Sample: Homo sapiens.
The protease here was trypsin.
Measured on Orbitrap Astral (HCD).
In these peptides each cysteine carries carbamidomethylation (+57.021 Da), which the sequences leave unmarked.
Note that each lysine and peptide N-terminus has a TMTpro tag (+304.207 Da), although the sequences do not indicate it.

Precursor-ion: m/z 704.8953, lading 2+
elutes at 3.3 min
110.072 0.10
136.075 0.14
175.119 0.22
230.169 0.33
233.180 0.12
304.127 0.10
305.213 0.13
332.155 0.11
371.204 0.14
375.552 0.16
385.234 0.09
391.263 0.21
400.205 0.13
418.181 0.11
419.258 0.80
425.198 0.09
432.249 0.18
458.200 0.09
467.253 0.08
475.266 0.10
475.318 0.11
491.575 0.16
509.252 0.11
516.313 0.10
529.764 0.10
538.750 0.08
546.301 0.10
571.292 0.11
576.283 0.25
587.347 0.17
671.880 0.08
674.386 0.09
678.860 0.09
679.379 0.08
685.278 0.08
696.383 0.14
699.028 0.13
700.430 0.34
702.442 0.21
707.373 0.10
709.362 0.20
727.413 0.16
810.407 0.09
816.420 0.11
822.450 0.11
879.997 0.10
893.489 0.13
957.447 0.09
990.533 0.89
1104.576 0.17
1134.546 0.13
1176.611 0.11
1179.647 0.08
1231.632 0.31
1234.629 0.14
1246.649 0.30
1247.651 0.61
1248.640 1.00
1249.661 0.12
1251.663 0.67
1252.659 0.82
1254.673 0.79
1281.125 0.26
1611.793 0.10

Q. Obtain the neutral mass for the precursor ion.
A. Neutral mass: 1407.776 Da; formula: (m/z − 1.00728) × 2.

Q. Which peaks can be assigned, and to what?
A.
mz,ion
136.075,imm. Y
175.119,y1
305.213,tag ion
371.204,y3-NH3
391.263,a1
419.258,b1
475.266,y4
516.313,b2
546.301,y5
587.347,b3
696.383,prec-NH3 2+
700.430,b4
709.362,y6
822.450,y7
893.489,y8
990.533,y9

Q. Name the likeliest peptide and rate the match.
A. NPALYASNVR (99%)

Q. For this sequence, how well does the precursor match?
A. Against the calculated m/z of 704.8970, the error is -2.5 ppm.

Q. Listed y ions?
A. y1, y4, y5, y6, y7, y8 and y9.

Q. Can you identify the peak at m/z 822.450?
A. Peak m/z 822.450 -> y7: the last 7 residues (LYASNVR), charge 1+.